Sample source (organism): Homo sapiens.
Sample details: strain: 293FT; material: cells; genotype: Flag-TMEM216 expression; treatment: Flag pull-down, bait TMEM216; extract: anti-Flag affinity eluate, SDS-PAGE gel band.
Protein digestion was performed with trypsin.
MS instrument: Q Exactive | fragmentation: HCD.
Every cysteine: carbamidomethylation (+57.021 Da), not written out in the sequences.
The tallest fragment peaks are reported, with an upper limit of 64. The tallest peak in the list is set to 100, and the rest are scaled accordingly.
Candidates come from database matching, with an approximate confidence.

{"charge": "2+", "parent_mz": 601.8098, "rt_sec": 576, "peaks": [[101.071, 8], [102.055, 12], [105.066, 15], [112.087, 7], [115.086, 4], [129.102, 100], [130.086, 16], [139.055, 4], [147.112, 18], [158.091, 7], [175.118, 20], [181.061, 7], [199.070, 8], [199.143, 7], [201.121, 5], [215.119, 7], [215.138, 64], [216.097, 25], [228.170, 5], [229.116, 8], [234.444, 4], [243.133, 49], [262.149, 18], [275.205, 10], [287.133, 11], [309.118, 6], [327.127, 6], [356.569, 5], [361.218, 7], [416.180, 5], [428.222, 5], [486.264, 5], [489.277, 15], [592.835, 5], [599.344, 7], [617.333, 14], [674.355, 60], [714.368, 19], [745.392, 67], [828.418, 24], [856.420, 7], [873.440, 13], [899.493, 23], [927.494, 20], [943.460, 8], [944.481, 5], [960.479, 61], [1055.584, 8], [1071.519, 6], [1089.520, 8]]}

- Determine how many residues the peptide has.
  The peptide has 11 residues.

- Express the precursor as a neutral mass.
  By the relation M = (m/z − 1.00728) × 2, M is 1201.605 Da.

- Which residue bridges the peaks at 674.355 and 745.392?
  Spacing 71.037 -> alanine (A), residue mass 71.037.

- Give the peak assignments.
  175.118: y1+ +R, 262.149: y2+ +S, 361.218: y3+ +V, 489.277: y4+ +Q, 617.333: y5+ +Q, 674.355: y6+ +G, 745.392: y7+ +A, 960.479: y9+ +SQ, 1089.520: y10+ +E, 243.133: b2+ +LE, 158.091: y1-NH3+, 856.420: y8-NH3+, 428.222: y8-H2O++, 943.460: y9-NH3+, 1071.519: y10-H2O+, 215.138: a2+, 216.097: int(SQ), 287.133: int(SQA), 101.071: Imm-Q, 102.055: Imm-E, 112.087: Imm-R-NH3

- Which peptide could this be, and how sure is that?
  LESQAGQQVSR (secure)

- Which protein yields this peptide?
  Tuberin (TSC2, P49815), residues 1112 to 1122.